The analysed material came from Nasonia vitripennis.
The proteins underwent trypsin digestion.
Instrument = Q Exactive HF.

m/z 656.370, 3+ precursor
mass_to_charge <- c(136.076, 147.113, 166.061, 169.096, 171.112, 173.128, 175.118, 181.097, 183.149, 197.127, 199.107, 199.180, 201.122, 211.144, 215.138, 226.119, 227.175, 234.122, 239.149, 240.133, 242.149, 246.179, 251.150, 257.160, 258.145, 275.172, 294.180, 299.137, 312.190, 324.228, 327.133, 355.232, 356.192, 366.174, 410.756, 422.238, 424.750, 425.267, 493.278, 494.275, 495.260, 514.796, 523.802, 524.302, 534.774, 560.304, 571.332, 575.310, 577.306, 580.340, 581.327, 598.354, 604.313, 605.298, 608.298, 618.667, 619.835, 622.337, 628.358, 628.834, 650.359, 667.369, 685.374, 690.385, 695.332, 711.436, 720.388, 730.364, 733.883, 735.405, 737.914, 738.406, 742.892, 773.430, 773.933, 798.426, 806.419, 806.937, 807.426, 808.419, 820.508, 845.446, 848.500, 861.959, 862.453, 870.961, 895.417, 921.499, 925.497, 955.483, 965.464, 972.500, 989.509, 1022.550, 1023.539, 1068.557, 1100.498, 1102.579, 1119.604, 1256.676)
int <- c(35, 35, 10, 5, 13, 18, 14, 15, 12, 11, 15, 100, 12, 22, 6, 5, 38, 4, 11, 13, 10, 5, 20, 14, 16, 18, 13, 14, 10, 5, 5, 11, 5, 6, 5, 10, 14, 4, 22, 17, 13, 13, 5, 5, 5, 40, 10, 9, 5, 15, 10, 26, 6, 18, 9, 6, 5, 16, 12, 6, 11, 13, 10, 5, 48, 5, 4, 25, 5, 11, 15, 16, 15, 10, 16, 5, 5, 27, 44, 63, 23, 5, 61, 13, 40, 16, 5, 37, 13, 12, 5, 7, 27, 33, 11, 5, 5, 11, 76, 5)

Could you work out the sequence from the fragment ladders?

Precursor neutral mass is 1966.088 Da (m/z 656.370, charge state 3+).

y ions in order from the C-terminus, measured from water plus a proton (19.018):
y1 147.113: +128.095 = K
y2 275.172: +128.059 = Q
y3 422.238: +147.066 = F
y4 493.278: +71.040 = A
y5 608.298: +115.020 = D
y6 695.332: +87.034 = S
y7 808.419: +113.087 = L/I
y8 921.499: +113.080 = L/I
y9 1022.550: +101.051 = T
y10 1119.604: +97.054 = P
y11 1256.676: +137.072 = H
Last y ion to MH+: 710.42 = residues left unassigned

b series, N-terminal end first, starting from the mass of a proton (1.007):
b2 227.175: +226.168 = maybe L/I + L/I
b3 355.232: +128.057 = Q
b5 598.354: +243.122 = maybe D + K, or R + S; order not shown
b6 711.436: +113.082 = L/I
b7 848.500: +137.064 = H

So far the sequence reads (226.168 Da)Q(243.122 Da)LHPTLLSDAFQK, with masses in place of the unread parts. Leu and Ile weigh the same, so both are written L.

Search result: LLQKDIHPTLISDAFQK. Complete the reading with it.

LL accounts for the 226.168 gap (calc. 226.168).
KD accounts for the 243.122 gap (calc. 243.122).
Calculated mass 1966.089 Da; observed 1966.088 Da.

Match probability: 0.99
Ions assigned:
a2 199.180
y10 1119.604
y7 808.419
b7 848.500
y6 695.332
y15-NH3 2+ 862.453
y10 2+ 560.304
b2 227.175
y8 921.499
y1 147.113
y9 1022.550
y14 2+ 806.937
b5 598.354
y4 493.278
IH internal 251.150
IS-CO internal 173.128
y2 275.172
KDIH internal 494.275
b14 2+ isotope 773.933
y2-NH3 258.145
y15 2+ 870.961
PT internal 199.107
PT-H2O internal 181.097
y13 2+ 742.892
b10 2+ 580.340
b13 2+ 737.914
b7 2+ 424.750
y2-H2O 257.160
PTL-H2O internal 294.180
PT-CO internal 171.112
b9-H2O 2+ 514.796
y15-H2O 2+ 861.959
IS internal 201.122
p-H2O 3+ 650.359
TL-H2O internal 197.127
b3 355.232
y10-NH3 1102.579
y12 2+ 685.374
b5-NH3 581.327
y3 422.238
PTL internal 312.190
b14 2+ 773.430
b10-H2O 2+ 571.332
LQ internal 242.149
y5 608.298
y11 2+ 628.834
DIH internal 366.174
TL internal 215.138
y11 1256.676
b9 2+ isotope 524.302
b6 711.436
y11-H2O 2+ 619.835
b9 2+ 523.802
y13-H2O 2+ 733.883
y14-NH3 2+ 798.426